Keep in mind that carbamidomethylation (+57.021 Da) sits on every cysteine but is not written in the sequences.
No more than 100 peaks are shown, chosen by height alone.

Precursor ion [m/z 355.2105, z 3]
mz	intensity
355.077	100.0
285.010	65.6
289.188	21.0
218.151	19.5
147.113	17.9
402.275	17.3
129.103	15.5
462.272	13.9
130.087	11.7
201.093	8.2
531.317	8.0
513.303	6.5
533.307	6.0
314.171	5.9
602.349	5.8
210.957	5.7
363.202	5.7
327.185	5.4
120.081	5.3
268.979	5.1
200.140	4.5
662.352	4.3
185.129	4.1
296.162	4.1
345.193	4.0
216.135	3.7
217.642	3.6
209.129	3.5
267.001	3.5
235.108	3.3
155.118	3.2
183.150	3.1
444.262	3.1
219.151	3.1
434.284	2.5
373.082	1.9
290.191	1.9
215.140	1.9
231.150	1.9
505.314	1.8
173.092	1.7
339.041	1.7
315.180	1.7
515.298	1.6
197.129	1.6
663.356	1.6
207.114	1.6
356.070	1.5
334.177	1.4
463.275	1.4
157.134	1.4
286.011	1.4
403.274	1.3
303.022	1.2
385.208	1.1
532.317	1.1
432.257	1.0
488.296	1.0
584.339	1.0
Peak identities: 147.113: y1, 218.151: y2, 289.188: y3, 402.275: y4, 531.317: y5, 602.349: y6, 216.135: b2, 363.202: b3, 462.272: b4, 533.307: b5, 662.352: b6, 129.103: y1-H2O, 130.087: y1-NH3, 200.140: y2-H2O, 513.303: y5-H2O, 584.339: y6-H2O, 345.193: b3-H2O, 444.262: b4-H2O, 515.298: b5-H2O, 505.314: a5, 157.134: int(LA-CO), 185.129: int(LA), 207.114: int(SF-CO), 235.108: int(SF), 296.162: int(AEL-H2O), 314.171: int(AEL), 334.177: int(SFV), 385.208: int(AELA), 120.081: immonium F, 290.191: y3 M+1, 463.275: b4 M+1, 532.317: y5 M+1, 663.356: b6 M+1
Interpretation: KSFVAELAAK (99%)
Modified residues: none; Monoisotopic mass: 1062.6073 Da; Mass error: +2.2 ppm; Matched intensity: 47%; Bond coverage: 8 of 9; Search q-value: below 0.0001; Protein's organism: Brucella abortus; Observed mass: 1062.610 Da; Residues the ladder does not order: K1-S2

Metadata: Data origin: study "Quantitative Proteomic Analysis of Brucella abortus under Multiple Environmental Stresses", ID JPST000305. The sample was obtained from Brucella abortus. Recorded for this sample: strain: 104-M; material: cells. Digestion protease: trypsin. Spectrometer: Q Exactive.